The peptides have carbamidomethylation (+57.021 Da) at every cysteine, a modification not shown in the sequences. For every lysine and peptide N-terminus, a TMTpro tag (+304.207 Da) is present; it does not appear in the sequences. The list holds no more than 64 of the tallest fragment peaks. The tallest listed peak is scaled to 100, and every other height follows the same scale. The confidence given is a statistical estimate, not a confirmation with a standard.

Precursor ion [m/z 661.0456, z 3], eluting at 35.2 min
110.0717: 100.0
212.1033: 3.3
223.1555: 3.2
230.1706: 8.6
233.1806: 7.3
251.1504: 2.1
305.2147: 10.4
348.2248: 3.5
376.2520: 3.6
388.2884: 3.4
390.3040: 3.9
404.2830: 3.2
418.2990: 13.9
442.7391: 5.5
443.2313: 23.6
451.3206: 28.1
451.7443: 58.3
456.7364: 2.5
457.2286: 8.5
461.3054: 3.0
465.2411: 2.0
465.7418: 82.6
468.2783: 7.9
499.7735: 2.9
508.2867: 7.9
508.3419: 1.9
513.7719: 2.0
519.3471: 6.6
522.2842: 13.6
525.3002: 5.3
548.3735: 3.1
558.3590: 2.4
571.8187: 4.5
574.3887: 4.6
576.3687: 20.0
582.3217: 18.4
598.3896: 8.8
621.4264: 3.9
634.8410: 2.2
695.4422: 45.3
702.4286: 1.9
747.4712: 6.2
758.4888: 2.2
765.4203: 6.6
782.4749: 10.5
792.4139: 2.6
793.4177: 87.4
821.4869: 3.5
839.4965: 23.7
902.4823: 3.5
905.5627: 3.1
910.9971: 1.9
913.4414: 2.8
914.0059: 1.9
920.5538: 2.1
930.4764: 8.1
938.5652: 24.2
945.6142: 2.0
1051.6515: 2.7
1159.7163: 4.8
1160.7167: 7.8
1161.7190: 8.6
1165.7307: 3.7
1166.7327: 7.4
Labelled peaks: 451.32 -> y1 +K, 598.39 -> y2 +F, 695.44 -> y3 +P, 348.22 -> y3++, 782.47 -> y4 +S, 839.50 -> y5 +G, 938.57 -> y6 +V, 1051.65 -> y7 +I, 468.28 -> b1 +Y, 525.30 -> b2 +G, 582.32 -> b3 +G, 793.42 -> b5 +PN, 930.48 -> b6 +H, 465.74 -> b6++, 522.28 -> b7++ +I, 571.82 -> b8++ +V, 821.49 -> y5-H2O, 920.55 -> y6-H2O, 456.74 -> b6-H2O++, 457.23 -> b6-NH3++, 513.77 -> b7-NH3++, 634.84 -> b10-H2O++, 765.42 -> a5, 902.48 -> a6, 212.10 -> int PN, 223.16 -> int HI-CO, 251.15 -> int HI, 110.07 -> imm H, 305.21 -> intact tag
ID: YGGPNHIVGSPFK
Est. probability: 99%
Mods: only the fixed ones | Molecular formula: C80[13C]14H143N19[15N]4O23 | Calculated mass: 1980.1078 Da | Mass error: +3.6 ppm | Matched intensity: 68% | Backbone bonds with an ion: 11 of 12 | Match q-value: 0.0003 | From protein: Filamin-B (FLNB, O75369) | Protein positions: 2456-2468

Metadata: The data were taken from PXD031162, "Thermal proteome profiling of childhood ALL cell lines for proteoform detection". Material from Homo sapiens was analysed. Conditions of this sample: material: cells; health: childhood B cell precursor acute lymphoblastic leukemia; extract: soluble protein after heat treatment; fraction: 57. Protein cleavage by trypsin. The instrument in this experiment was Q Exactive HF; ions were fragmented by HCD.